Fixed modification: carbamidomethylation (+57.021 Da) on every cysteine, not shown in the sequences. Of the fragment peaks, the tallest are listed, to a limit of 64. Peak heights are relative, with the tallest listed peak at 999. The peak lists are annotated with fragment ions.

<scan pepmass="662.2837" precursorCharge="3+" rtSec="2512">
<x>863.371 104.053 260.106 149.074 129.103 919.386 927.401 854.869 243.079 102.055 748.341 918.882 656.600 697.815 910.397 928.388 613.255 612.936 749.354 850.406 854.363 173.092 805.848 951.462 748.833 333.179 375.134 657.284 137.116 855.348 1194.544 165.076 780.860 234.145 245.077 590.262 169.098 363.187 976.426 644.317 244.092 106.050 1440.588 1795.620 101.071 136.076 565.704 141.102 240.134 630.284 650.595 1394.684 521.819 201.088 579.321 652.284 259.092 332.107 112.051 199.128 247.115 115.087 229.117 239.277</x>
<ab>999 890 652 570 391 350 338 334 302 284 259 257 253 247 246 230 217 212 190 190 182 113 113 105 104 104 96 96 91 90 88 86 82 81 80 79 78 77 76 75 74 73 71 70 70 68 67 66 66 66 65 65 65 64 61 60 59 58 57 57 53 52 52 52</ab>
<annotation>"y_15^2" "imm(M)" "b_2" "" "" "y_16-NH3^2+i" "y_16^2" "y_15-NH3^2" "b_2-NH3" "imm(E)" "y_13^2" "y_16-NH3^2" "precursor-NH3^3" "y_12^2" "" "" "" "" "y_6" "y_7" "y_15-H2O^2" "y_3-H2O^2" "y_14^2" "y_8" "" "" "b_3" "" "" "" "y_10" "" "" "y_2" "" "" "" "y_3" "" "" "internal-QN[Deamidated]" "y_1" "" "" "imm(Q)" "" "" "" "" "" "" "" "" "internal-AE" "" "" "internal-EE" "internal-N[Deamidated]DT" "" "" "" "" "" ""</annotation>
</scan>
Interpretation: MQN[Deamidated]DTAENETTEKEEKS
Posterior probability: 99%
Elemental formula: C77H125N21O38S
Protein match: Caldesmon (CALD1, Q05682)
Residues: 137-153
Taxon: Homo sapiens
Measured neutral mass: 1983.829 Da
Order not shown by the fragments: A6-E7, N8-E9, E12-E14

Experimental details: The sample was sourced from Homo sapiens. Sample conditions: material: prostate tissue, FFPE radical prostatectomy; extract: whole cell protein extract, FASP digest; method: super-SILAC spike-in, SAX fractionation, Q Exactive. Fragmentation method: HCD.